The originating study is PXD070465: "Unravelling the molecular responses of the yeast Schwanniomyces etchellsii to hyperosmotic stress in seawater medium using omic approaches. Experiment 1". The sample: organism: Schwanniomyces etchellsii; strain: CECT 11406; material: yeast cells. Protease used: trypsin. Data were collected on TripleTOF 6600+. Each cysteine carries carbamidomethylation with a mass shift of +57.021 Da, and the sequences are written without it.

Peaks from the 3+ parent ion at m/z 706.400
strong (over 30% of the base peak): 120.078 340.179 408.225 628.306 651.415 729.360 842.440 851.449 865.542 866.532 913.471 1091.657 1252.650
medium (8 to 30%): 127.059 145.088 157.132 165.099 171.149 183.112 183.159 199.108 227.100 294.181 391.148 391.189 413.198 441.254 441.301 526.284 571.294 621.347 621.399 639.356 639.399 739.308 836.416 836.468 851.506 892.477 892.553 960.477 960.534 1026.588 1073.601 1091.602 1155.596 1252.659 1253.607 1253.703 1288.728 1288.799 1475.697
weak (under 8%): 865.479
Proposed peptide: TPVDILLLPELALTGYNFK
P(correct): 0.99
Other possibilities: -
Molecular formula: C101H161N21O28
Calculated monoisotopic mass: 2116.1820 Da
Explained intensity: 44%
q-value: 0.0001
Neutral mass: 2116.178 Da
Stretches of unproven order: T1-P2, V3-D4, E10-L11, F18-K19
What each peak is: 199.108 b2; 294.181 y2; 408.225 y3; 413.198 b4; 526.284 b5; 571.294 y4; 628.306 y5; 729.360 y6; 842.440 y7; 865.542 b8; 913.471 y8; 1155.596 y10; 1252.659 y11